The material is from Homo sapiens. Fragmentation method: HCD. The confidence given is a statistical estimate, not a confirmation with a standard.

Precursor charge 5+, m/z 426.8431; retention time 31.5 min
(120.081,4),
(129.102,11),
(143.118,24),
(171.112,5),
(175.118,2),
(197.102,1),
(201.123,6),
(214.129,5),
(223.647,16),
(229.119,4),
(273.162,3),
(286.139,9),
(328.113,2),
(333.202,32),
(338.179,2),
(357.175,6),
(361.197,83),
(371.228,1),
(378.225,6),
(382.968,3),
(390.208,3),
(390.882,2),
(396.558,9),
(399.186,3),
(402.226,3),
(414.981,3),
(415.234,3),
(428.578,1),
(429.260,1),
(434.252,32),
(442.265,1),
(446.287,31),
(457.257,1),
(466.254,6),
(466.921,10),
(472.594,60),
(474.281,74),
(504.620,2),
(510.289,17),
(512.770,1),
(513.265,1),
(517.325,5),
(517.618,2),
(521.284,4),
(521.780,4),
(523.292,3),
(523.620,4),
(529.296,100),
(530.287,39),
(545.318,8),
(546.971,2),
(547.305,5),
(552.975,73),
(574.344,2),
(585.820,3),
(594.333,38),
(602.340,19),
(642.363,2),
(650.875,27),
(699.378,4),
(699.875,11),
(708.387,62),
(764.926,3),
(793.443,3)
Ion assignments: 175.118 -> y1; 390.208 -> y3; 338.179 -> y5^2+; 402.226 -> y6^2+; 466.254 -> y7^2+; 530.287 -> y8^2+; 594.333 -> y9^2+; 396.558 -> y9^3+; 650.875 -> y10^2+; 434.252 -> y10^3+; 708.387 -> y11^2+; 472.594 -> y11^3+; 764.926 -> y12^2+; 510.289 -> y12^3+; 793.443 -> y13^2+; 529.296 -> y13^3+; 552.975 -> y14^3+; 214.129 -> b2; 361.197 -> b3; 474.281 -> b4; 545.318 -> b5; 273.162 -> b5^2+; 602.340 -> b6; 521.284 -> y8-H2O^2+; 585.820 -> y9-NH3^2+; 642.363 -> y10-NH3^2+; 699.378 -> y11-H2O^2+; 699.875 -> y11-NH3^2+; 197.102 -> b2-NH3; 457.257 -> b4-NH3; 333.202 -> a3; 446.287 -> a4; 517.325 -> a5; 574.344 -> a6; 143.118 -> int. GI-CO; 171.112 -> int. GI; 201.123 -> int. ID-CO; 229.119 -> int. ID; 286.139 -> int. GID; 357.175 -> int. AGID; 120.081 -> immonium F; 521.780 -> y8-H2O^2+ isotope
Peptide call: RGFIAGIDLKQQKREQSR [0.99]
Calculated mass: 2129.1818 Da | Precursor error: -1.2 ppm | Intensity explained: 91% | Cleavages seen: 14 of 17 | Protein match: Probable ATP-dependent RNA helicase DDX23 (DDX23, Q9BUQ8) | Organism: Homo sapiens | Observed mass: 2129.179 Da